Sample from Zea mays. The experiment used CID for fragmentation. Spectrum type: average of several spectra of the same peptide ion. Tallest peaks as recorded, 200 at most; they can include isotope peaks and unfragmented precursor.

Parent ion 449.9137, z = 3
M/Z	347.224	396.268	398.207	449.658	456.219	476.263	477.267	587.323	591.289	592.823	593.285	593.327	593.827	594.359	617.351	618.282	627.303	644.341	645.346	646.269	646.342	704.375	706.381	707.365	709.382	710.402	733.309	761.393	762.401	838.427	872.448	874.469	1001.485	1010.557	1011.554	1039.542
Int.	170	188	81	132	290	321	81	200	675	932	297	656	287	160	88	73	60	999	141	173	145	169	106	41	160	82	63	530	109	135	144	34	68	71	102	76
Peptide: YGRPIGLDESLK (confidence 0.99)
Modified residues: none
Calculated monoisotopic mass: 1346.7194 Da
Order not shown by the fragments: G2-P4, S10-K12
Matched peaks: 347.224 = y3, 456.219 = b4-H2O, 476.263 = y4, 477.267 = y4+i, 587.323 = b5, 591.289 = y5, 592.823 = y11²⁺, 593.327 = y11²⁺+i, 593.827 = y11²⁺+2i, 627.303 = b6-NH3, 644.341 = b6, 645.346 = b6+i, 704.375 = y6, 761.393 = y7, 762.401 = y7+i, 872.448 = b8, 874.469 = y8, 1001.485 = b9